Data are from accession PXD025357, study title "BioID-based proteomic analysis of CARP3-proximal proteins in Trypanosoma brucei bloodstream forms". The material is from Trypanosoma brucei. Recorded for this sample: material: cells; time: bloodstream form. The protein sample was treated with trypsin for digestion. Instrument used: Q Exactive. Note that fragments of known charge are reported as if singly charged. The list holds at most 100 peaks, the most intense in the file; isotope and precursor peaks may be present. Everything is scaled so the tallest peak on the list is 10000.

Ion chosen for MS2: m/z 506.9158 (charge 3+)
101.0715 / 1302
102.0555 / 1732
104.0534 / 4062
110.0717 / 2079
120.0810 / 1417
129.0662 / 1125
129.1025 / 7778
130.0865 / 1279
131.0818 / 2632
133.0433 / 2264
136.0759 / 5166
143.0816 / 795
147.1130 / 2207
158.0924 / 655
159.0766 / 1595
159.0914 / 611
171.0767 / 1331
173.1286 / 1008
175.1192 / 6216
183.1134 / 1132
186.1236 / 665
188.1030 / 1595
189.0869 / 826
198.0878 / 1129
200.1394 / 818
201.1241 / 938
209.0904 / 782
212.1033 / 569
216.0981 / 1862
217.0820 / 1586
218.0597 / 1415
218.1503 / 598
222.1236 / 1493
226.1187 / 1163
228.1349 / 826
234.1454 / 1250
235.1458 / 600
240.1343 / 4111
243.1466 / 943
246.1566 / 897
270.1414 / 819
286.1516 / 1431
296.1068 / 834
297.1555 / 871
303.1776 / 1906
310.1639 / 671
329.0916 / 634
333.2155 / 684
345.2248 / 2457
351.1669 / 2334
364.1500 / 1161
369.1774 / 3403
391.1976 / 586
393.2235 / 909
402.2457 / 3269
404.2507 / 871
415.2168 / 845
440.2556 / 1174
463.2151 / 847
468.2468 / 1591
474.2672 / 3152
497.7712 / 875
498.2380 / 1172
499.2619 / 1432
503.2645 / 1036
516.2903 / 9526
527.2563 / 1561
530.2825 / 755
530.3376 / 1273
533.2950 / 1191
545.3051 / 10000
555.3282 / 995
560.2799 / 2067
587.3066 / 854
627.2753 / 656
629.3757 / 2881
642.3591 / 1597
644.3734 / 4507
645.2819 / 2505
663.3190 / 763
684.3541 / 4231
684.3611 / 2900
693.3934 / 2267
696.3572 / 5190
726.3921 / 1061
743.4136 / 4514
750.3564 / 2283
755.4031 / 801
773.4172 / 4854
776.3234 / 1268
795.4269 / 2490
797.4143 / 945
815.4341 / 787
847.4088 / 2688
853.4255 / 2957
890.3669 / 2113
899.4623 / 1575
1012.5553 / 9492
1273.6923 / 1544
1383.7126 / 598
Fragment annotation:
- 175.1192: y1
- 303.1776: y2
- 402.2457: y3
- 516.2903: y4
- 629.3757: y5
- 743.4136: y6
- 243.1466: b2
- 645.2819: b6
- 776.3234: b7
- 890.3669: b8
- 158.0924: y1-NH3
- 286.1516: y2-NH3
- 499.2619: y4-NH3
- 726.3921: y6-NH3
- 226.1187: b2-NH3
- 627.2753: b6-H2O
- 101.0715: imm Q
- 102.0555: imm E
- 104.0534: imm M
Peptide call: NKSEEGMNINVQR, 98%
Formula: C60H103N21O23S
Calculated monoisotopic mass: 1517.7256 Da
Bonds covered: 8 of 12